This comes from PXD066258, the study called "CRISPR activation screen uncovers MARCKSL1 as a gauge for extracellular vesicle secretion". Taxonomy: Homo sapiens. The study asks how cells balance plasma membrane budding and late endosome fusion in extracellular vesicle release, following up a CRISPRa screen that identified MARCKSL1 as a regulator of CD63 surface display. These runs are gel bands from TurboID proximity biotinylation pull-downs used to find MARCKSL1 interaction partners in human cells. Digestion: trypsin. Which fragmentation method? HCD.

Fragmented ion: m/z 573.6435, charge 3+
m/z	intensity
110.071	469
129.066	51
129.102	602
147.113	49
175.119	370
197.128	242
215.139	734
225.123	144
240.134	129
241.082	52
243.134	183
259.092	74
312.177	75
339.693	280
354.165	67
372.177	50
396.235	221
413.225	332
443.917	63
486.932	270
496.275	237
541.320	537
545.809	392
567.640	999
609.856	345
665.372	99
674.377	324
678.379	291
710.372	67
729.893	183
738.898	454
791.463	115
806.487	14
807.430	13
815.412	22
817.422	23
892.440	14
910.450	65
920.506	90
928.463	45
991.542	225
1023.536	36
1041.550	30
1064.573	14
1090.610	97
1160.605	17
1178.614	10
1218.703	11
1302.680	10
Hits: {"ELEEKVAELHKTHR": "secure"}
Molecular formula: C74H123N23O24
Error: -1.4 ppm
Explained intensity: 83%
Cleavages seen: 12 of 13
Source protein: Band 4.1-like protein 2 (EPB41L2, O43491)
Position in protein: 370-383
Species: Homo sapiens
Precursor neutral mass: 1717.909 Da
Order taken from the database: E1-L2
Peaks accounted for:
ion	m/z
y1	175.119
y2	312.177
y3	413.225
y4	541.320
y5	678.379
y5^2	339.693
y6	791.463
y6^2	396.235
y7	920.506
y8	991.542
y8^2	496.275
y9	1090.610
y9^2	545.809
y10	1218.703
y10^2	609.856
y11^2	674.377
y12^2	738.898
b2	243.134
b3	372.177
b8	928.463
b9	1041.550
b10	1178.614
y11-H2O^2	665.372
y12-H2O^2	729.893
b2-H2O	225.123
b3-H2O	354.165
b6-H2O	710.372
b8-H2O	910.450
b9-H2O	1023.536
a2	215.139
prec-H2O^3	567.640
internal EE-H2O	241.082
internal EE	259.092
imm(H)	110.071